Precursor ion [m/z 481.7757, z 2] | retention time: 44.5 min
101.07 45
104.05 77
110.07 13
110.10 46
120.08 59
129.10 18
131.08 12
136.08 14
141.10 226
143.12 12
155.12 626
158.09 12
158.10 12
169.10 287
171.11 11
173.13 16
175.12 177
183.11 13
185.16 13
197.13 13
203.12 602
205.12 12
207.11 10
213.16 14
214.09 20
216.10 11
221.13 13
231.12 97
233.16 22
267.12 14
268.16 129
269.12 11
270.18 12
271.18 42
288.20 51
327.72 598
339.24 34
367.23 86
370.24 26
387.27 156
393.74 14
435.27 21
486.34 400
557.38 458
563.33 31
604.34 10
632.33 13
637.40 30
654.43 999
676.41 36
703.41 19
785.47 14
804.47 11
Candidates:
- ASQLQFIR	probable
Elemental formula: C43H71N13O12
Precursor mass error: +2.4 ppm
Backbone bonds with an ion: 6 of 7
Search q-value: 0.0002
Neutral mass: 961.537 Da
Residues whose order the peaks leave open: A1-S2
Ion assignments: 101.07 immonium Q, 120.08 immonium F, 131.08 a2, 158.09 y1-NH3, 175.12 y1, 269.12 b3-H2O, 271.18 y2-NH3, 288.20 y2, 435.27 y3, 563.33 y4, 676.41 y5, 804.47 y6

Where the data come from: Sample source (organism): Drosophila melanogaster. Peptides were generated by digestion with trypsin. The mass spectrometer used was Q Exactive, with HCD as the fragmentation method.